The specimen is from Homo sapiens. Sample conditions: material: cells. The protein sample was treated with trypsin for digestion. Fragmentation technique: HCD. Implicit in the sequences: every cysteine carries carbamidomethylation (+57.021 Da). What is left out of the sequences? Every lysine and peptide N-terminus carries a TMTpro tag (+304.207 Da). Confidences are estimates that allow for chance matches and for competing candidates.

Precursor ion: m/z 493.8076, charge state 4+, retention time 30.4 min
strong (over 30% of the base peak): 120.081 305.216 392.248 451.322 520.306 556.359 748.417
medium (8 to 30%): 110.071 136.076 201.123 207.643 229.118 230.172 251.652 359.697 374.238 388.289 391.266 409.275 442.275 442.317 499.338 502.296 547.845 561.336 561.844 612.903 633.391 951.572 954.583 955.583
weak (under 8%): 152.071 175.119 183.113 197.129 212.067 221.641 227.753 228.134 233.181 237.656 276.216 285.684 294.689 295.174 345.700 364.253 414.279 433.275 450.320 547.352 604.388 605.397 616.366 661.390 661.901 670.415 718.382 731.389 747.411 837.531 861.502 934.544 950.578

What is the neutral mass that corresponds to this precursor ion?
It is 1971.201 Da, since (m/z − 1.00728) × 4 gives that value.

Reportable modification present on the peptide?
No modification to report.

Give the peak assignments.
451.322 (y1 +K) | 442.317 (y2^2 +K) | 499.338 (y3^2 +N) | 556.359 (y4^2 +N) | 612.903 (y5^2 +I) | 670.415 (y6^2 +D) | 392.248 (b1 +S) | 520.306 (b2 +Q) | 633.391 (b3 +L) | 748.417 (b4 +D) | 861.502 (b5 +I) | 547.845 (y4-NH3^2) | 604.388 (y5-NH3^2) | 661.901 (y6-NH3^2) | 502.296 (b2-H2O) | 616.366 (b3-NH3) | 731.389 (b4-NH3) | 364.253 (a1) | 605.397 (a3) | 201.123 (internal-LD-CO) | 228.134 (internal-IN) | 229.118 (internal-LD) | 547.352 (internal-NK) | 305.216 (cleaved tag)

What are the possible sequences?
SQLDINNKK [almost certain]

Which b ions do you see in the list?
b1, b2, b3, b4 and b5.

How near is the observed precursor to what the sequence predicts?
Using the theoretical m/z of 493.8056, one obtains an error of +4.0 ppm.

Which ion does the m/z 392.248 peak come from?
The peak at m/z 392.248 is assigned to b1, which represents the first residue (S), charge 1+.

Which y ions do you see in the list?
y1, y2, y3, y4, y5 and y6.